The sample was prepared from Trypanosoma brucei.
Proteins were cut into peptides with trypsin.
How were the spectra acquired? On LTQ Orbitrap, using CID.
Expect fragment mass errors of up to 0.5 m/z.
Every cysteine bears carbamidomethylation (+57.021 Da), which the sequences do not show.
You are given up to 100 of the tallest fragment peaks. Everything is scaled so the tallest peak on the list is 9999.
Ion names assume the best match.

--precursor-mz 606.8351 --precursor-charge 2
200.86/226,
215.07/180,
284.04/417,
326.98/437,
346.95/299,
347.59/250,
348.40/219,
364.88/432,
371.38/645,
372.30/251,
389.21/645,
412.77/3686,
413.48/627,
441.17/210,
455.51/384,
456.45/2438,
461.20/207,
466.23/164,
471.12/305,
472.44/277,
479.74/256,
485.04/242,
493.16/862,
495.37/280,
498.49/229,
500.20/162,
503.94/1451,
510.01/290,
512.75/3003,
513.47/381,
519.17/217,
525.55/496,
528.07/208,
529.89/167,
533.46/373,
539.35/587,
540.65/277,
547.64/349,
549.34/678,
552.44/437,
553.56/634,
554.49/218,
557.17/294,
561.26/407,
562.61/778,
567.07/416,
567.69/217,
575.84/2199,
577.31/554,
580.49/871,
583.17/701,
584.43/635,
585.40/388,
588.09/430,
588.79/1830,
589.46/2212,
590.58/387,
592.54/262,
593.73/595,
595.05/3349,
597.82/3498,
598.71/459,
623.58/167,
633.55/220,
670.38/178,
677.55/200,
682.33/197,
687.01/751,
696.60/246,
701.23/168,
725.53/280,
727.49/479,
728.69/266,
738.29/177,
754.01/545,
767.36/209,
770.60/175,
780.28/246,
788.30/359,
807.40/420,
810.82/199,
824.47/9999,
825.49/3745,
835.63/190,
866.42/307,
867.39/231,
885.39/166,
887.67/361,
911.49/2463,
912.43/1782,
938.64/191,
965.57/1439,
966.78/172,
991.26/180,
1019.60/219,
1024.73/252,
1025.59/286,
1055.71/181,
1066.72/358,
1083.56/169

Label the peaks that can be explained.
727.49 y(7)
824.47 y(8)
412.77 y(8)++
911.49 y(9)
456.45 y(9)++
512.75 y(10)++
389.21 b(4)
767.36 b(8)
866.42 b(9)
965.57 b(10)
807.40 y(8)-NH3
503.94 y(10)-H2O++
597.82 parent-H2O++
825.49 y(8) 13C
912.43 y(9) 13C

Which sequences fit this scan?
TSLSPGSHVVTK
P(correct): 0.99
Competing matches: nothing close